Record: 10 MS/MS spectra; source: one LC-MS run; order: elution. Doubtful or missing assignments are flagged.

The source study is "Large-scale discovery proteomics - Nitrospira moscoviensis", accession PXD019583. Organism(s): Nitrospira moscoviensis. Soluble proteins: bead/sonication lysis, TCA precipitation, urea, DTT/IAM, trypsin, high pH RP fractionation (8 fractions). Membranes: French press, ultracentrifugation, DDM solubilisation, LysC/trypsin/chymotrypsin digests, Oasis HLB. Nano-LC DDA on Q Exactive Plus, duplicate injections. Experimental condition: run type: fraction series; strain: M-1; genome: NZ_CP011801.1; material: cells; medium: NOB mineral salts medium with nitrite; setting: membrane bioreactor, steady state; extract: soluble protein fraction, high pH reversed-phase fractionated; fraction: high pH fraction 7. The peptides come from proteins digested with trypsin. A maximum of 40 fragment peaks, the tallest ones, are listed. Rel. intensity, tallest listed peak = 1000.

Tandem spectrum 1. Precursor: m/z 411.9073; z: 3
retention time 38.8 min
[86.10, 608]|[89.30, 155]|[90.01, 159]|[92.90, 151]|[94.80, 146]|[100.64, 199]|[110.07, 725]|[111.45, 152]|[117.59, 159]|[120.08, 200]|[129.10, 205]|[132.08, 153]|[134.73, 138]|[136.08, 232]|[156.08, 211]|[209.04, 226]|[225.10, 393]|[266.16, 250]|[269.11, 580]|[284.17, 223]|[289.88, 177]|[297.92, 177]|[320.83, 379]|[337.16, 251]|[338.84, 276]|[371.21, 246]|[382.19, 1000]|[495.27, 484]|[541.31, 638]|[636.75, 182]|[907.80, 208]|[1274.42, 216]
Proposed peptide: MHLIVVGLSHK
Estimated confidence: 0.99
Assigned peaks:
[86.10, 608] <immonium L/I>|[89.30, 155] <?>|[90.01, 159] <?>|[92.90, 151] <?>|[94.80, 146] <?>|[100.64, 199] <?>|[110.07, 725] <immonium H>|[111.45, 152] <?>|[117.59, 159] <?>|[120.08, 200] <?>|[129.10, 205] <y1-H2O>|[132.08, 153] <?>|[134.73, 138] <?>|[136.08, 232] <?>|[156.08, 211] <?>|[209.04, 226] <?>|[225.10, 393] <SH internal>|[266.16, 250] <y2-H2O>|[269.11, 580] <b2>|[284.17, 223] <y2>|[289.88, 177] <?>|[297.92, 177] <?>|[320.83, 379] <?>|[337.16, 251] <?>|[338.84, 276] <?>|[371.21, 246] <y3>|[382.19, 1000] <b3>|[495.27, 484] <b4>|[541.31, 638] <y5>|[636.75, 182] <?>|[907.80, 208] <?>|[1274.42, 216] <?>

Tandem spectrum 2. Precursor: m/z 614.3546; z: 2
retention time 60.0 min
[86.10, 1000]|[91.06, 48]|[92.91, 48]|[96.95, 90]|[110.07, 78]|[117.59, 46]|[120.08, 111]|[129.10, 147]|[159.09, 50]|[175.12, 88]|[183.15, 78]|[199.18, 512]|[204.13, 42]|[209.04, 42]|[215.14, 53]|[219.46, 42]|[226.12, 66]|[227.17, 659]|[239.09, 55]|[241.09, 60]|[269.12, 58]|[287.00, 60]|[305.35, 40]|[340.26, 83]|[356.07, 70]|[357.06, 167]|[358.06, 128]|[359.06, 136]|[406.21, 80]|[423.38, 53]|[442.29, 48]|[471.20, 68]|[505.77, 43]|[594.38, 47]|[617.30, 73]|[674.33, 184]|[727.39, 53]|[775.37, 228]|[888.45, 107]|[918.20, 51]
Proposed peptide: LLILTGPNMAGK
Estimated confidence: 0.99
Assigned peaks:
[86.10, 1000] <immonium L/I>|[91.06, 48] <?>|[92.91, 48] <?>|[96.95, 90] <?>|[110.07, 78] <?>|[117.59, 46] <?>|[120.08, 111] <?>|[129.10, 147] <y1-H2O>|[159.09, 50] <?>|[175.12, 88] <?>|[183.15, 78] <?>|[199.18, 512] <a2>|[204.13, 42] <y2>|[209.04, 42] <?>|[215.14, 53] <LT internal>|[219.46, 42] <?>|[226.12, 66] <?>|[227.17, 659] <b2>|[239.09, 55] <?>|[241.09, 60] <?>|[269.12, 58] <GPN internal>|[287.00, 60] <?>|[305.35, 40] <?>|[340.26, 83] <b3>|[356.07, 70] <?>|[357.06, 167] <?>|[358.06, 128] <?>|[359.06, 136] <?>|[406.21, 80] <y4>|[423.38, 53] <?>|[442.29, 48] <?>|[471.20, 68] <PNMAG internal>|[505.77, 43] <?>|[594.38, 47] <?>|[617.30, 73] <y6>|[674.33, 184] <y7>|[727.39, 53] <?>|[775.37, 228] <y8>|[888.45, 107] <y9>|[918.20, 51] <?>

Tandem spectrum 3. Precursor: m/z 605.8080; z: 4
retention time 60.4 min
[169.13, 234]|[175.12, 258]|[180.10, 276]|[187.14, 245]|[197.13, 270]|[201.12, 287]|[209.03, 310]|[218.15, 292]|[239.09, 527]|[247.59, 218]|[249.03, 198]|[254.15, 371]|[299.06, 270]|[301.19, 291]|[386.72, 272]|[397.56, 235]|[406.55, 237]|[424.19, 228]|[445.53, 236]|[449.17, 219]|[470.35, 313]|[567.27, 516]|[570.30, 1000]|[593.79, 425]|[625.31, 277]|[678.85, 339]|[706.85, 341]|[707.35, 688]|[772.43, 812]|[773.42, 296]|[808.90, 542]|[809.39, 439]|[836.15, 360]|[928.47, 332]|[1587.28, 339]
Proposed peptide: LM[Oxidation]NLHPDVQSLVESGTISAGHAK
Estimated confidence: 0.60
Other candidates: another sequence or form (0.40)
Assigned peaks:
[169.13, 234] <?>|[175.12, 258] <?>|[180.10, 276] <?>|[187.14, 245] <?>|[197.13, 270] <b2-CH4SO>|[201.12, 287] <y2-NH3>|[209.03, 310] <?>|[218.15, 292] <y2>|[239.09, 527] <?>|[247.59, 218] <?>|[249.03, 198] <?>|[254.15, 371] <?>|[299.06, 270] <?>|[301.19, 291] <?>|[386.72, 272] <?>|[397.56, 235] <?>|[406.55, 237] <?>|[424.19, 228] <?>|[445.53, 236] <?>|[449.17, 219] <?>|[470.35, 313] <?>|[567.27, 516] <b10-H2O²⁺>|[570.30, 1000] <y6>|[593.79, 425] <?>|[625.31, 277] <b5>|[678.85, 339] <y14²⁺>|[706.85, 341] <?>|[707.35, 688] <?>|[772.43, 812] <?>|[773.42, 296] <?>|[808.90, 542] <?>|[809.39, 439] <?>|[836.15, 360] <?>|[928.47, 332] <y10>|[1587.28, 339] <?>

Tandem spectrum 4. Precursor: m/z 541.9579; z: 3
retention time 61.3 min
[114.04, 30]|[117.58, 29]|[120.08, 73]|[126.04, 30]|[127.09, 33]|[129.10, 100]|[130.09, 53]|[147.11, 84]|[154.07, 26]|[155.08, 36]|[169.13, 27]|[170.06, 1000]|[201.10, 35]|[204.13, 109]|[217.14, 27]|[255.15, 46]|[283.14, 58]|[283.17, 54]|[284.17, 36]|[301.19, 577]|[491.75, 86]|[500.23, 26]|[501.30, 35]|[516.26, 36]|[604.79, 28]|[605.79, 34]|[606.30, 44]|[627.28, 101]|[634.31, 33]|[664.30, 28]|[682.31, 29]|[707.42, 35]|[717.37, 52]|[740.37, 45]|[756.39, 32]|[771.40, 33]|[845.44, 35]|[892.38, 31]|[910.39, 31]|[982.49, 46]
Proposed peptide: HFDVQLIGGM[Oxidation]ILHK
Estimated confidence: 0.90
Assigned peaks:
[114.04, 30] <?>|[117.58, 29] <?>|[120.08, 73] <immonium F>|[126.04, 30] <?>|[127.09, 33] <?>|[129.10, 100] <y1-H2O>|[130.09, 53] <y1-NH3>|[147.11, 84] <y1>|[154.07, 26] <?>|[155.08, 36] <?>|[169.13, 27] <?>|[170.06, 1000] <?>|[201.10, 35] <?>|[204.13, 109] <?>|[217.14, 27] <?>|[255.15, 46] <?>|[283.14, 58] <?>|[283.17, 54] <?>|[284.17, 36] <y2>|[301.19, 577] <?>|[491.75, 86] <?>|[500.23, 26] <?>|[501.30, 35] <?>|[516.26, 36] <?>|[604.79, 28] <?>|[605.79, 34] <b11-NH3²⁺>|[606.30, 44] <b11-NH3²⁺ isotope>|[627.28, 101] <b5>|[634.31, 33] <?>|[664.30, 28] <?>|[682.31, 29] <?>|[707.42, 35] <y7-CH4SO>|[717.37, 52] <?>|[740.37, 45] <b6>|[756.39, 32] <?>|[771.40, 33] <?>|[845.44, 35] <?>|[892.38, 31] <?>|[910.39, 31] <?>|[982.49, 46] <?>

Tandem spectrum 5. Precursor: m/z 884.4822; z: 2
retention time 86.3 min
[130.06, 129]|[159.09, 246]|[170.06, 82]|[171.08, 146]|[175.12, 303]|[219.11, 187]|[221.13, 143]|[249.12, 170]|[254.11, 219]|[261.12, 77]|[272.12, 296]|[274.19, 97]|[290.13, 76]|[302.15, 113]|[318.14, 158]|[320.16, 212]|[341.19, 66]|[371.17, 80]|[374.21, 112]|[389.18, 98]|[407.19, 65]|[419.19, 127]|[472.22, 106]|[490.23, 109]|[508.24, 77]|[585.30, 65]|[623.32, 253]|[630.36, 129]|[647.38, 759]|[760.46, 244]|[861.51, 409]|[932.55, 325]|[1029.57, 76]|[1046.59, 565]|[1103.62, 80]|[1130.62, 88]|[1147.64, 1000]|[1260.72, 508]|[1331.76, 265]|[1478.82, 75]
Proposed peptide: TSTFALTNATLPYIVR
Estimated confidence: 0.99
Assigned peaks:
[130.06, 129] <?>|[159.09, 246] <?>|[170.06, 82] <?>|[171.08, 146] <b2-H2O>|[175.12, 303] <y1>|[219.11, 187] <FA internal>|[221.13, 143] <TF-CO internal>|[249.12, 170] <TF internal>|[254.11, 219] <?>|[261.12, 77] <PY internal>|[272.12, 296] <b3-H2O>|[274.19, 97] <y2>|[290.13, 76] <b3>|[302.15, 113] <TFA-H2O internal>|[318.14, 158] <?>|[320.16, 212] <TFA internal>|[341.19, 66] <?>|[371.17, 80] <?>|[374.21, 112] <LPY internal>|[389.18, 98] <?>|[407.19, 65] <STFA internal>|[419.19, 127] <b4-H2O>|[472.22, 106] <?>|[490.23, 109] <b5-H2O>|[508.24, 77] <b5>|[585.30, 65] <?>|[623.32, 253] <?>|[630.36, 129] <y5-NH3>|[647.38, 759] <y5>|[760.46, 244] <y6>|[861.51, 409] <y7>|[932.55, 325] <y8>|[1029.57, 76] <y9-NH3>|[1046.59, 565] <y9>|[1103.62, 80] <?>|[1130.62, 88] <y10-NH3>|[1147.64, 1000] <y10>|[1260.72, 508] <y11>|[1331.76, 265] <y12>|[1478.82, 75] <y13>

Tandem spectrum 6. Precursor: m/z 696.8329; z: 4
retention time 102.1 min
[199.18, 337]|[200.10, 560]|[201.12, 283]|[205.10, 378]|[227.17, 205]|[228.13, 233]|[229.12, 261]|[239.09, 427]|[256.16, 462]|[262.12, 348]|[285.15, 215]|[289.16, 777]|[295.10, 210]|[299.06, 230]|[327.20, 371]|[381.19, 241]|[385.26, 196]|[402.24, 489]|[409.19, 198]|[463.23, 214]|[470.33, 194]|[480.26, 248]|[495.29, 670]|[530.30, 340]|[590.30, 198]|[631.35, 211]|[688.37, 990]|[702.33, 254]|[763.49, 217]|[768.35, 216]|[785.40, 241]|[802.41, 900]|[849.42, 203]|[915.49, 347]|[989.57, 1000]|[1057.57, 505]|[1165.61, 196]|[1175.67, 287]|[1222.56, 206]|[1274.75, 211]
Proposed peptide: GFGFVEMSSDSEAQAAIAALNGTQLGGR
Estimated confidence: 0.90
Assigned peaks:
[199.18, 337] <?>|[200.10, 560] <AQ internal>|[201.12, 283] <VE-CO internal>|[205.10, 378] <b2>|[227.17, 205] <?>|[228.13, 233] <LN internal>|[229.12, 261] <VE internal>|[239.09, 427] <?>|[256.16, 462] <AAI internal>|[262.12, 348] <b3>|[285.15, 215] <LNG internal>|[289.16, 777] <y3>|[295.10, 210] <?>|[299.06, 230] <?>|[327.20, 371] <AAIA internal>|[381.19, 241] <a4>|[385.26, 196] <?>|[402.24, 489] <y4>|[409.19, 198] <b4>|[463.23, 214] <?>|[470.33, 194] <?>|[480.26, 248] <?>|[495.29, 670] <?>|[530.30, 340] <y5>|[590.30, 198] <?>|[631.35, 211] <y6>|[688.37, 990] <y7>|[702.33, 254] <?>|[763.49, 217] <?>|[768.35, 216] <?>|[785.40, 241] <y8-NH3>|[802.41, 900] <y8>|[849.42, 203] <?>|[915.49, 347] <y9>|[989.57, 1000] <?>|[1057.57, 505] <y11>|[1165.61, 196] <?>|[1175.67, 287] <?>|[1222.56, 206] <?>|[1274.75, 211] <?>

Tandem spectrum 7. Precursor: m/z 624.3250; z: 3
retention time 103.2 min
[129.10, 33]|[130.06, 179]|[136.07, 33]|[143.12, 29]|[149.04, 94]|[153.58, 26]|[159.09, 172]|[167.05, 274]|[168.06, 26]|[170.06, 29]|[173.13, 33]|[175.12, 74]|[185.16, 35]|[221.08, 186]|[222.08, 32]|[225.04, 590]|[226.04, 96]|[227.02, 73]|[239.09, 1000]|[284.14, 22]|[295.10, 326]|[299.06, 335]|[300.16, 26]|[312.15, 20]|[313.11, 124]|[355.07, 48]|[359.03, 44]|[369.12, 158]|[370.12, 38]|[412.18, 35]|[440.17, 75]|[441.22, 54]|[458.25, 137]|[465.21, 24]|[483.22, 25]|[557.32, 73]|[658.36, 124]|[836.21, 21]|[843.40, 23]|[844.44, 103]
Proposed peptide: VGIETVEDALWTVPWR
Estimated confidence: 0.90
Assigned peaks:
[129.10, 33] <a2>|[130.06, 179] <?>|[136.07, 33] <?>|[143.12, 29] <?>|[149.04, 94] <?>|[153.58, 26] <?>|[159.09, 172] <immonium W>|[167.05, 274] <?>|[168.06, 26] <?>|[170.06, 29] <?>|[173.13, 33] <?>|[175.12, 74] <y1>|[185.16, 35] <?>|[221.08, 186] <?>|[222.08, 32] <?>|[225.04, 590] <?>|[226.04, 96] <?>|[227.02, 73] <?>|[239.09, 1000] <?>|[284.14, 22] <?>|[295.10, 326] <?>|[299.06, 335] <?>|[300.16, 26] <?>|[312.15, 20] <?>|[313.11, 124] <?>|[355.07, 48] <?>|[359.03, 44] <?>|[369.12, 158] <?>|[370.12, 38] <?>|[412.18, 35] <?>|[440.17, 75] <?>|[441.22, 54] <y3-NH3>|[458.25, 137] <y3>|[465.21, 24] <?>|[483.22, 25] <?>|[557.32, 73] <y4>|[658.36, 124] <y5>|[836.21, 21] <?>|[843.40, 23] <b8>|[844.44, 103] <y6>

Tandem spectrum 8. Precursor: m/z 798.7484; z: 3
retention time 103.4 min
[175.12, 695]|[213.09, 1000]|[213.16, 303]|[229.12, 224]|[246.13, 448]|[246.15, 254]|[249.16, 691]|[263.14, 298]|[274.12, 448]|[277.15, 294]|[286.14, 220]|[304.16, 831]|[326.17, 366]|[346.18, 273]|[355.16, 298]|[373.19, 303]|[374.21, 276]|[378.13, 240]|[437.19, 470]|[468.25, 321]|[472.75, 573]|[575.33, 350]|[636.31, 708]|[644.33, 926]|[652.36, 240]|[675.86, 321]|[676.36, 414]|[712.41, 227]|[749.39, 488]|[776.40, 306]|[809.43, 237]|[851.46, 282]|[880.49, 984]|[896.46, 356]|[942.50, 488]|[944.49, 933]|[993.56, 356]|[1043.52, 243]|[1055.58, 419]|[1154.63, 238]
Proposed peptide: YLC[Carbamidomethyl]LVYVEEAVLNAIPKDER
Estimated confidence: 0.90
Assigned peaks:
[175.12, 695] <y1>|[213.09, 1000] <?>|[213.16, 303] <?>|[229.12, 224] <?>|[246.13, 448] <?>|[246.15, 254] <?>|[249.16, 691] <a2>|[263.14, 298] <?>|[274.12, 448] <?>|[277.15, 294] <b2>|[286.14, 220] <?>|[304.16, 831] <y2>|[326.17, 366] <?>|[346.18, 273] <?>|[355.16, 298] <?>|[373.19, 303] <C[Carbamidomethyl]LV internal>|[374.21, 276] <?>|[378.13, 240] <?>|[437.19, 470] <b3>|[468.25, 321] <?>|[472.75, 573] <?>|[575.33, 350] <?>|[636.31, 708] <?>|[644.33, 926] <y5>|[652.36, 240] <?>|[675.86, 321] <?>|[676.36, 414] <?>|[712.41, 227] <?>|[749.39, 488] <?>|[776.40, 306] <?>|[809.43, 237] <?>|[851.46, 282] <?>|[880.49, 984] <?>|[896.46, 356] <?>|[942.50, 488] <y8>|[944.49, 933] <?>|[993.56, 356] <?>|[1043.52, 243] <?>|[1055.58, 419] <y9>|[1154.63, 238] <y10>

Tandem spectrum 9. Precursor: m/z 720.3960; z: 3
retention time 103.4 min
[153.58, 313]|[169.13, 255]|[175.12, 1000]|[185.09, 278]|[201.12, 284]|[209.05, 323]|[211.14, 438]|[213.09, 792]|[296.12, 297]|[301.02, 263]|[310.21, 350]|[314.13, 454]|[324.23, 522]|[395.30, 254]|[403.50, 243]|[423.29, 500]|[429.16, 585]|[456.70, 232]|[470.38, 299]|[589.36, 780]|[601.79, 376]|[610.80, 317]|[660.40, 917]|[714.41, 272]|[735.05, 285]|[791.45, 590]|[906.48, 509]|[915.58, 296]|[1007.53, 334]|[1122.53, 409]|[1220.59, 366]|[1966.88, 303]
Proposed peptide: VPLIVLTGFPDTDMATSLLR
Estimated confidence: 0.90
Assigned peaks:
[153.58, 313] <?>|[169.13, 255] <a2>|[175.12, 1000] <y1>|[185.09, 278] <PD-CO internal>|[201.12, 284] <SL internal>|[209.05, 323] <?>|[211.14, 438] <PL internal>|[213.09, 792] <PD internal>|[296.12, 297] <PDT-H2O internal>|[301.02, 263] <?>|[310.21, 350] <b3>|[314.13, 454] <PDT internal>|[324.23, 522] <PLI internal>|[395.30, 254] <a4>|[403.50, 243] <?>|[423.29, 500] <b4>|[429.16, 585] <PDTD internal>|[456.70, 232] <?>|[470.38, 299] <?>|[589.36, 780] <y5>|[601.79, 376] <y11-NH3²⁺>|[610.80, 317] <?>|[660.40, 917] <y6>|[714.41, 272] <prec-H2O³⁺>|[735.05, 285] <?>|[791.45, 590] <y7>|[906.48, 509] <y8>|[915.58, 296] <?>|[1007.53, 334] <y9>|[1122.53, 409] <y10>|[1220.59, 366] <?>|[1966.88, 303] <?>

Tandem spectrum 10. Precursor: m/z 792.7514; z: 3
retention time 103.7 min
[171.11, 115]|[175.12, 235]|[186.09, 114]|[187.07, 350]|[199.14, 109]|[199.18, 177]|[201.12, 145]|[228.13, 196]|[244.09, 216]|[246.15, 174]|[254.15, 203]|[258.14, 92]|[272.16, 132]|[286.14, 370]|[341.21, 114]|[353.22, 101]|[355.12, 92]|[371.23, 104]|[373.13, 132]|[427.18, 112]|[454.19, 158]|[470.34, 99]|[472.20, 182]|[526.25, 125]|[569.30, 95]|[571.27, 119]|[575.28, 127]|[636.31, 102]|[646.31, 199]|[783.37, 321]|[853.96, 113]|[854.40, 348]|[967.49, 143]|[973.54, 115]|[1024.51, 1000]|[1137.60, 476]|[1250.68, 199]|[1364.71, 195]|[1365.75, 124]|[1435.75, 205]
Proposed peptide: VGEGEVVATVANLIGLAHAAEEAR
Estimated confidence: 0.99
Assigned peaks:
[171.11, 115] <VA internal>|[175.12, 235] <y1>|[186.09, 114] <AN internal>|[187.07, 350] <GE internal>|[199.14, 109] <VV internal>|[199.18, 177] <?>|[201.12, 145] <TV internal>|[228.13, 196] <NL internal>|[244.09, 216] <GEG internal>|[246.15, 174] <y2>|[254.15, 203] <VAT-H2O internal>|[258.14, 92] <a3>|[272.16, 132] <VAT internal>|[286.14, 370] <b3>|[341.21, 114] <NLI internal>|[353.22, 101] <?>|[355.12, 92] <?>|[371.23, 104] <VVAT internal>|[373.13, 132] <GEGE internal>|[427.18, 112] <?>|[454.19, 158] <b5-H2O>|[470.34, 99] <?>|[472.20, 182] <b5>|[526.25, 125] <?>|[569.30, 95] <y11²⁺>|[571.27, 119] <b6>|[575.28, 127] <y5>|[636.31, 102] <?>|[646.31, 199] <y6>|[783.37, 321] <y7>|[853.96, 113] <y17²⁺>|[854.40, 348] <y8>|[967.49, 143] <y9>|[973.54, 115] <?>|[1024.51, 1000] <y10>|[1137.60, 476] <y11>|[1250.68, 199] <y12>|[1364.71, 195] <y13>|[1365.75, 124] <?>|[1435.75, 205] <y14>